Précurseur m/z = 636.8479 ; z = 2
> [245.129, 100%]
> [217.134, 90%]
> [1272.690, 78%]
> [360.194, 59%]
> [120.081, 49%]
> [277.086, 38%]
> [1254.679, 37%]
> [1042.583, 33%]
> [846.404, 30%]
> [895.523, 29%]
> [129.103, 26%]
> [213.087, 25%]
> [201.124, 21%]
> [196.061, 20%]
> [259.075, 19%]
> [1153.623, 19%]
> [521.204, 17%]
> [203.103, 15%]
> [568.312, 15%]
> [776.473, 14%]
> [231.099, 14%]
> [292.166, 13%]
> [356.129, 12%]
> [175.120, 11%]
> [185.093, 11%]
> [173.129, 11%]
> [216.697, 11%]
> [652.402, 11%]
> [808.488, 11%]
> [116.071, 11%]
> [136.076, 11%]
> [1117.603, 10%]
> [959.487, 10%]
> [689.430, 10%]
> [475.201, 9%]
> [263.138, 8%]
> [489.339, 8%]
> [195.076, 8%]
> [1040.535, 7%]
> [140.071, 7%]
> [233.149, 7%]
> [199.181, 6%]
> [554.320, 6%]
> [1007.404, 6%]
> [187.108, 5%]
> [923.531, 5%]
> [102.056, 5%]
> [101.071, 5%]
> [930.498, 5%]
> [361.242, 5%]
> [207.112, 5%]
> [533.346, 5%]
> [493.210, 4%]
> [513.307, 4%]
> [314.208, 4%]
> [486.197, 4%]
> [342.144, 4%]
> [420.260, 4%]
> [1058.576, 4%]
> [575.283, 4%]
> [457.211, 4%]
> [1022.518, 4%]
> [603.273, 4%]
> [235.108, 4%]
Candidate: ETFSGVYKKLT [99%]
Monoisotopic mass: 1271.6762 Da; Precursor error: +4.0 ppm; Cleavages seen: 8 of 10; Taxon: Homo sapiens; Residues whose order the peaks leave open: E1-T2, G5-V6
Explained peaks:
a1 102.056
F immonium 120.081
Y immonium 136.076
a2 203.103
b2-18 213.087
b2 231.099
y2 233.149
y3 361.242
internal YKK 420.260
y4 489.339
internal YKKL 533.346
b10-18(2+) 568.312
b6-18 603.273
y5 652.402
y7 808.488
y8 895.523
b9-18 1022.518
b9 1040.535
y9 1042.583
b10 1153.623

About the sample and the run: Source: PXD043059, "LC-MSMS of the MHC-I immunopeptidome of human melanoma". Taxon: Homo sapiens. Conditions of this sample: extract: MHC class I immunoprecipitated peptides. Which protease was used? None; the peptides were measured undigested. Acquisition instrument: orbitrap.